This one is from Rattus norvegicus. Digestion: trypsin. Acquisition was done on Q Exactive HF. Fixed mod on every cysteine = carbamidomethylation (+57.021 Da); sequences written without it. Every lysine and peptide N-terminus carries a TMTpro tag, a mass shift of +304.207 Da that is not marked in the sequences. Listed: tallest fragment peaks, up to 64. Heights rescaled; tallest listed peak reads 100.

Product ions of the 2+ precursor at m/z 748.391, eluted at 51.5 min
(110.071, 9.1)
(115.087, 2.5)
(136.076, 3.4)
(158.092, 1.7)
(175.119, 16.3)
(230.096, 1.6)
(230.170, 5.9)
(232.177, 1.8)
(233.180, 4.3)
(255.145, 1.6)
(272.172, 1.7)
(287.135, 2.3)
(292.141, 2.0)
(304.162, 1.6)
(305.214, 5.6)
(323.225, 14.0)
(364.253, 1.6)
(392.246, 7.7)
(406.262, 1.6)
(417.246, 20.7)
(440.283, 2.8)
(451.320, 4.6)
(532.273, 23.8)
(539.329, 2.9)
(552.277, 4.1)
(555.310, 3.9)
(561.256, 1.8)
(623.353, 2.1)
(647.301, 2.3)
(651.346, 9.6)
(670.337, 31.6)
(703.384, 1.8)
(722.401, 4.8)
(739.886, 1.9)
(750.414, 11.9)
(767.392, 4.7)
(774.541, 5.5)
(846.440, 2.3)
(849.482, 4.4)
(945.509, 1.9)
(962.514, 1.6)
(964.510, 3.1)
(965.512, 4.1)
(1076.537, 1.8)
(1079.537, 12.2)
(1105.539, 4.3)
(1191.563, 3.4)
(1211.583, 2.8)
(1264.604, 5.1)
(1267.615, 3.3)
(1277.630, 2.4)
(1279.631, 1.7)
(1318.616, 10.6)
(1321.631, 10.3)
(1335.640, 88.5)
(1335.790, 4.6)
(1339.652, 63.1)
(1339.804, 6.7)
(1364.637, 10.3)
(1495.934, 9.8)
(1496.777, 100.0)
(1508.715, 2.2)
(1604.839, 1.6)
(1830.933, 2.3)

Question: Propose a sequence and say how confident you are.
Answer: SCVVVDDIER (confidence 99%)

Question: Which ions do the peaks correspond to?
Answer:
y4	532.27
y3	417.25
y1	175.12
b7	1079.54
b4	750.41
b3	651.35
b1	392.25
cleaved tag	305.21
b5	849.48
b2	552.28
b6	964.51
y5	647.30
y2-NH3	287.14
a3	623.35
y1-NH3	158.09
a1	364.25
y2	304.16